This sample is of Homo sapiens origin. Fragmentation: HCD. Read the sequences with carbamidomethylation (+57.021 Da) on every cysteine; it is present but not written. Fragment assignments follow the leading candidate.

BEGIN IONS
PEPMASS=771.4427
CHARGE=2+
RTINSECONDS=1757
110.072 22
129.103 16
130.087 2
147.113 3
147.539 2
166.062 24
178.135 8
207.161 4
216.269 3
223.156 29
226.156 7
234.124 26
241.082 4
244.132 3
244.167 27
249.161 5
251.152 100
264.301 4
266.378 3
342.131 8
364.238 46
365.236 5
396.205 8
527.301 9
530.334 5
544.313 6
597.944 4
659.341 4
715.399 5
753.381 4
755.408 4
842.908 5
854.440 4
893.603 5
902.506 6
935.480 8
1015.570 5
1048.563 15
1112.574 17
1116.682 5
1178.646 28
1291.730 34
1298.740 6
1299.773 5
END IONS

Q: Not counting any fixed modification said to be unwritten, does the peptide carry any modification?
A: No reportable modification.

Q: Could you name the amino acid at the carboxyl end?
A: Lysine (K).

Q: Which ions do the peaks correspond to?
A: 110.072 -> immonium H; 129.103 -> y1-H2O; 130.087 -> y1-NH3; 147.113 -> y1; 223.156 -> a2; 226.156 -> y2-H2O; 244.132 -> DK internal; 244.167 -> y2; 251.152 -> b2; 364.238 -> b3; 527.301 -> b4; 530.334 -> y5; 755.408 -> b6; 902.506 -> y8; 1015.570 -> y9; 1178.646 -> y10; 1291.730 -> y11

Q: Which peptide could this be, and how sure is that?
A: {"IHIYLDKETGKPK": "99%"}

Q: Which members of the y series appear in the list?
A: y1, y2, y5, y8, y9, y10 and y11.

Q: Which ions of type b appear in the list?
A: b2, b3, b4 and b6.

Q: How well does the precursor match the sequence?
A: Expected m/z 771.4379; deviation +6.2 ppm.